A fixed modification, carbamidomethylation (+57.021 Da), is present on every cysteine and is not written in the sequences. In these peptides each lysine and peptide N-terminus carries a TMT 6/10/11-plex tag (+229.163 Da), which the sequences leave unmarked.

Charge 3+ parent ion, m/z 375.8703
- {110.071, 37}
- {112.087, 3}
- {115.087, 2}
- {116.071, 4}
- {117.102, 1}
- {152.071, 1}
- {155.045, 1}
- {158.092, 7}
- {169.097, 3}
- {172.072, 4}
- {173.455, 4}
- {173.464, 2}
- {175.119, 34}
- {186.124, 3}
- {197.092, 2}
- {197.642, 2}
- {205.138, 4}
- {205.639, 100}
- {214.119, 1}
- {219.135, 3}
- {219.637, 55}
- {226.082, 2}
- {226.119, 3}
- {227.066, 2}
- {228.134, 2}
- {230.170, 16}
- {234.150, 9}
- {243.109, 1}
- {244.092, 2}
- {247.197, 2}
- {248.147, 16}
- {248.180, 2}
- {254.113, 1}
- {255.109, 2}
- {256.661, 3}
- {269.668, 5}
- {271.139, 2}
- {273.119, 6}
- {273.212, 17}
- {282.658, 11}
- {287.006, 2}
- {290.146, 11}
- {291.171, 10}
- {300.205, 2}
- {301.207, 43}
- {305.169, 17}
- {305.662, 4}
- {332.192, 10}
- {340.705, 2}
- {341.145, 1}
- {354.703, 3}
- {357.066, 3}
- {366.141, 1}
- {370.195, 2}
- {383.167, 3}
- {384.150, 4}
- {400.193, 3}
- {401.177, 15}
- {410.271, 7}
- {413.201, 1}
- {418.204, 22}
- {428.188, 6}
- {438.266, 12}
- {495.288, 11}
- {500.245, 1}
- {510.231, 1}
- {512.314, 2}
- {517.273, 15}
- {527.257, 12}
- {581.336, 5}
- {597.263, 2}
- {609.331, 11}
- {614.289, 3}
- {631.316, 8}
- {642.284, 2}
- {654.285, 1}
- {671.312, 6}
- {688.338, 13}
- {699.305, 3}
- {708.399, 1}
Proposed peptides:
  AHGNVQDR (confidence 0.99)
Mods: only the fixed ones; Elemental formula: C43[13C]4H77N16[15N]O15; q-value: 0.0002; Protein match: DNA damage-binding protein 1 (DDB1, Q16531); Species: Homo sapiens; Precursor neutral mass: 1124.589 Da; Order not shown by the fragments: none
Ion assignments: 175.119 = y1; 290.146 = y2; 418.204 = y3; 517.273 = y4; 631.316 = y5; 688.338 = y6; 413.201 = y7^2+; 301.207 = b1; 438.266 = b2; 219.637 = b2^2+; 495.288 = b3; 248.147 = b3^2+; 609.331 = b4; 305.169 = b4^2+; 708.399 = b5; 354.703 = b5^2+; 158.092 = y1-17; 273.119 = y2-17; 400.193 = y3-18; 401.177 = y3-17; 500.245 = y4-17; 614.289 = y5-17; 671.312 = y6-17; 273.212 = a1; 410.271 = a2; 581.336 = a4; 370.195 = precursor-17^3+; 172.072 = GN internal; 186.124 = NV-28 internal; 214.119 = NV internal; 228.134 = VQ internal; 244.092 = QD internal; 271.139 = GNV internal; 110.071 = Imm-H; 112.087 = Imm-R-17; 230.170 = tag ion

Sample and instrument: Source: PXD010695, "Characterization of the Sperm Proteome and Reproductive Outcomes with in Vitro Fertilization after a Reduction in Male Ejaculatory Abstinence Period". organism=Homo sapiens. Conditions of this sample: material: sperm from semen; clinical group: normal. The peptides come from proteins digested with trypsin. The peptide ions were fragmented by HCD; the mass spectrometer was Orbitrap Fusion.